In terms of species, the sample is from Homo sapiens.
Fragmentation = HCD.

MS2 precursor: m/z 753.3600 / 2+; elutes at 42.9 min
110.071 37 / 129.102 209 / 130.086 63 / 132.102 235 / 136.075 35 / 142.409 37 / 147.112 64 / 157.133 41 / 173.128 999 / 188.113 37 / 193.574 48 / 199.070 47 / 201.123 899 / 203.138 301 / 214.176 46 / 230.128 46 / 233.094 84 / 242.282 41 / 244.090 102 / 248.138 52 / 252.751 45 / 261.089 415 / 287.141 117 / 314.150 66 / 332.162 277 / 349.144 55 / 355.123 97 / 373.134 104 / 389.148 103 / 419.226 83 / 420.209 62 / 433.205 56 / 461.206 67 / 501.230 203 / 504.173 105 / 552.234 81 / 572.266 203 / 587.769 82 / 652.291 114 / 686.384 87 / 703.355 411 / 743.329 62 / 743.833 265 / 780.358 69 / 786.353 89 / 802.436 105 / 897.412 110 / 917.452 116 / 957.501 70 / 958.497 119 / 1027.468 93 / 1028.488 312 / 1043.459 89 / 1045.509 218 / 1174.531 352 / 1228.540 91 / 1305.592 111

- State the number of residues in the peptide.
  Its length is 13 residues.

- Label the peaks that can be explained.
  132.10,y1
203.14,y2
703.36,y6
802.44,y7
917.45,y8
1045.51,y9
1305.59,y11
201.12,b2
332.16,b3
461.21,b4
1174.53,b10
587.77,b10^2+
652.29,b11^2+
1028.49,y9-NH3
314.15,b3-H2O
1043.46,b9-NH3
173.13,a2
233.09,int. ME-CO
244.09,int. QD
261.09,int. ME
355.12,int. EQD-H2O
373.13,int. EQD
389.15,int. MEQ
501.23,int. KENE
504.17,int. MEQD

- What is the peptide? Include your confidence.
  SLMEQDVKENEAL
Estimated confidence: secure
Not ruled out: none in contention